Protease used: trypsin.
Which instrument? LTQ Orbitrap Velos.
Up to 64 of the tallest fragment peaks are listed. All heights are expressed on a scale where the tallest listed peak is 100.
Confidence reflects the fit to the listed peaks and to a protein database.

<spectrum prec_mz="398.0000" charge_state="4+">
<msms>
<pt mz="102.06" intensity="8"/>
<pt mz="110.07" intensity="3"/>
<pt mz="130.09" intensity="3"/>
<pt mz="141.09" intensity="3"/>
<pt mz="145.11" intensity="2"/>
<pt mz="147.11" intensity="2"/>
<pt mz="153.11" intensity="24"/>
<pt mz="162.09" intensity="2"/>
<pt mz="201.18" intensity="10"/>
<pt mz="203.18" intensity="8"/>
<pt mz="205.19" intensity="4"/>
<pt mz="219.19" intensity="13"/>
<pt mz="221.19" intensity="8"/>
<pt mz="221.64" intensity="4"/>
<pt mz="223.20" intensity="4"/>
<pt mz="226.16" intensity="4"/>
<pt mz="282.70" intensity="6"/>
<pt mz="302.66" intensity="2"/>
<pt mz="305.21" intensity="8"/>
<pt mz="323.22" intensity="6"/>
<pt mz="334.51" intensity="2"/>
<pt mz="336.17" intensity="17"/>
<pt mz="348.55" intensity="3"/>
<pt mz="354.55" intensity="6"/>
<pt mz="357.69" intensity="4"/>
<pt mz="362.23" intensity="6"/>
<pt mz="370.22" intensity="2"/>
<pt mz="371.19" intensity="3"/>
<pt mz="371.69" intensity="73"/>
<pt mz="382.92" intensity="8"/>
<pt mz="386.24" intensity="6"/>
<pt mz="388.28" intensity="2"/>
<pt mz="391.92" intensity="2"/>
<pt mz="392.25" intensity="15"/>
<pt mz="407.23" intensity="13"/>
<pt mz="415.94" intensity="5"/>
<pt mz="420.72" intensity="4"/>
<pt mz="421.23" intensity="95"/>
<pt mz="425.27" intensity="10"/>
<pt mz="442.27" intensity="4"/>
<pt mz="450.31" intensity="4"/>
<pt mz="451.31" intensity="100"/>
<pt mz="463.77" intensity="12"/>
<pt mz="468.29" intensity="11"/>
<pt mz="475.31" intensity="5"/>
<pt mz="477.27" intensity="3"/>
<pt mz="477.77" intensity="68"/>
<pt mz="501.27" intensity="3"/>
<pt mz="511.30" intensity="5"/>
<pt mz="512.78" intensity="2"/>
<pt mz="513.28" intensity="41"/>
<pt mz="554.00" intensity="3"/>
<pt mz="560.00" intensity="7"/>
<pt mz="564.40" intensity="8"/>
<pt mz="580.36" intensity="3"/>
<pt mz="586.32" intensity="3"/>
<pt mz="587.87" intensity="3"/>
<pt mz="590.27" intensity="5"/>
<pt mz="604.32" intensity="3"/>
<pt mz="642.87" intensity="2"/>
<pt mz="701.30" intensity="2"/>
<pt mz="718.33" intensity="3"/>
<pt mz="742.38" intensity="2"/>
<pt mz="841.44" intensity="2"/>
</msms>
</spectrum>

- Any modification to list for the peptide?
  Yes, specifically an iTRAQ 8-plex tag on the N-terminus, deamidation on N1 and an iTRAQ 8-plex tag on K10.

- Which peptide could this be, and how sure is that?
  - [+304.2054]-N[+0.9840]GGHAVIAIK[+304.2054] (0.95)

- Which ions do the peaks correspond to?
  110.07 = imm(H), 226.16 = y1++, 282.70 = y2++, 305.21 = tag ion, 336.17 = b4++, 371.69 = b5++, 421.23 = b6++, 451.31 = y1+, 477.77 = b7++, 513.28 = b8++, 564.40 = y2+, 742.38 = b5+, 841.44 = b6+

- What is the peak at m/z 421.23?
  The peak at m/z 421.23 comes from b6++, that is, the first 6 residues (NGGHAV), charge 2+.